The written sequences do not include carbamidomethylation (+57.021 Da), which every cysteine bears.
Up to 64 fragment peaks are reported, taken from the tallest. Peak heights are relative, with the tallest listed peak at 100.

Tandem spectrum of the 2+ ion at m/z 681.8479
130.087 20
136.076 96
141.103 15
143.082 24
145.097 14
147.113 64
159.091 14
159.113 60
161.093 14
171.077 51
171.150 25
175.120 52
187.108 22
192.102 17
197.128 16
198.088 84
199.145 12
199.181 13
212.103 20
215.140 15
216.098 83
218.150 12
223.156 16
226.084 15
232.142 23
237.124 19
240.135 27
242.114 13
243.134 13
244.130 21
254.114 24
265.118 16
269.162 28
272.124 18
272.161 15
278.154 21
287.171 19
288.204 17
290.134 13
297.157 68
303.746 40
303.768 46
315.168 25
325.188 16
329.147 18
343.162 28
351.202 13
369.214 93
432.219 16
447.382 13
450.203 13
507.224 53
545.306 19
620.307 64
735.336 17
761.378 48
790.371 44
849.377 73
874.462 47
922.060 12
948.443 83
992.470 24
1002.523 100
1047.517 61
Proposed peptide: TSTAGAISELAEGR
Est. probability: 0.99
Modified residues: none
Formula: C55H95N17O23
Calculated monoisotopic mass: 1361.6787 Da
Cleavages seen: 8 of 13
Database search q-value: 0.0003
Protein's organism: Equus caballus
Fragment annotation:
- 175.120: y(1)
- 232.142: y(2)
- 432.219: y(4)
- 545.306: y(5)
- 761.378: y(7)
- 874.462: y(8)
- 290.134: b(3)
- 1002.523: b(11)
- 171.077: b(2)-18
- 272.124: b(3)-18
- 343.162: b(4)-18
- 161.093: a(2)
- 272.161: internal-AIS
Probably mixed in: GASVVVNDLGGDMK, charge 2, m/z 681.34; its peaks: y(1) 147.113, b(3) 216.098, y(2) 278.154, b(4) 315.168, y(4) 450.203, y(5) 507.224, y(6) 620.307, y(7) 735.336, y(8) 849.377, y(9) 948.443, y(10) 1047.517

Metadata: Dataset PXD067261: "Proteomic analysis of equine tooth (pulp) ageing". Origin (species): Equus caballus. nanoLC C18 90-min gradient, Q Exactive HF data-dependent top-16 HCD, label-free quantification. Sample details: material: dental pulp of cheek tooth; extract: guanidine hydrochloride extract. Proteins were cut into peptides with trypsin. The instrument was Q Exactive HF.